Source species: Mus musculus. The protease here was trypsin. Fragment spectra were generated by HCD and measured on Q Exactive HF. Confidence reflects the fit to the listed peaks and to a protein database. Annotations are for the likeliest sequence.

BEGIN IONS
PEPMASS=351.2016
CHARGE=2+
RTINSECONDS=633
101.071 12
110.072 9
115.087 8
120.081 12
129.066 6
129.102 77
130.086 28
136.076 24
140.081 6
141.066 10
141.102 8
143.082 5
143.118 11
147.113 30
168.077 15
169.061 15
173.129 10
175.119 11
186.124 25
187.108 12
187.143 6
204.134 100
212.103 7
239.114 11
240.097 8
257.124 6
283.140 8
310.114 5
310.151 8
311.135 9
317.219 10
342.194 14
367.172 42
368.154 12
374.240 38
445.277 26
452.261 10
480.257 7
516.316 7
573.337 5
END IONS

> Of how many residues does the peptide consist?
Residues: 8.

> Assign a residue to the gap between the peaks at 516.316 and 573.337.
Gap of 57.021 observed, consistent with residue mass 57.021 for glycine (G).

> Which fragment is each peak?
y(1) +K	147.113
y(2) +G	204.134
y(3) +I	317.219
y(4) +G	374.240
y(5) +A	445.277
y(6) +A	516.316
y(7) +G	573.337
b(3) +QGA	257.124
y(1)-18	129.102
y(1)-17	130.086
y(2)-18	186.124
y(2)-17	187.108
b(2)-18	168.077
b(2)-17	169.061
b(3)-18	239.114
b(3)-17	240.097
b(4)-18	310.151
b(4)-17	311.135
b(5)-18	367.172
b(5)-17	368.154
b(6)-18	480.257
a(1)	101.071
precursor-18^2+	342.194
int AA-28	115.087
int GA	129.066
int AA	143.082

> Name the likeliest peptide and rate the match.
- QGAAGIGK [99%]